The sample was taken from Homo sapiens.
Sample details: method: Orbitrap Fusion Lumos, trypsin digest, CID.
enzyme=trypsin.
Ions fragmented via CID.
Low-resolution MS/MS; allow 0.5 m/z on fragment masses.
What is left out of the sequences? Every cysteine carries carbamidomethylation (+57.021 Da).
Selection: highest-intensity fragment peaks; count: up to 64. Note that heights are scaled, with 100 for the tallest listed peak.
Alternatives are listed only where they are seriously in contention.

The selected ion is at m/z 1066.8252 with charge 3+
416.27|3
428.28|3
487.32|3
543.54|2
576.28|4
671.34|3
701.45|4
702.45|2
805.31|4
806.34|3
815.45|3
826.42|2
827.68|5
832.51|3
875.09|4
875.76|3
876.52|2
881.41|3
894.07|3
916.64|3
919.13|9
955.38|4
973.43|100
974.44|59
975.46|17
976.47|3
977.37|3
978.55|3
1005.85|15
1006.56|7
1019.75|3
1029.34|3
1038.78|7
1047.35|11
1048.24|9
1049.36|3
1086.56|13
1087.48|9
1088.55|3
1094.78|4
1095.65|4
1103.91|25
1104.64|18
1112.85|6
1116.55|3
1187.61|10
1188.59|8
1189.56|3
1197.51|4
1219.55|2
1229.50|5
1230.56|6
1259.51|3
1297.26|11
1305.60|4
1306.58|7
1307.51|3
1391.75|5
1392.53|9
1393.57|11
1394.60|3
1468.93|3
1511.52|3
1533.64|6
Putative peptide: NFPPSQDASGDLYTTSSQ(+0.98)LTLPATQCPDGK via the M+1 peak (90%)
Elemental formula: C136H209N35O52S
Measured neutral mass: 3197.454 Da (M+1 peak)
Residues whose order the peaks leave open: N1-Q6, D7-D11, T14-L19, P22-A23, T24-Q25, P27-K30
Fragment matches: 973.43 y9, 974.44 y9 13C, 1103.91 b21-H2O 2+, 1005.85 b19 2+, 1086.56 y10, 1047.35 b20-H2O 2+, 1187.61 y11, 1392.53 b13, 1087.48 y10 13C, 1188.59 y11 13C, 1391.75 b26 2+, 1229.50 b12, 805.31 y7, 576.28 y5, 955.38 y9-H2O, 416.27 y4, 1116.55 b11, 671.34 b6, 487.32 y9 2+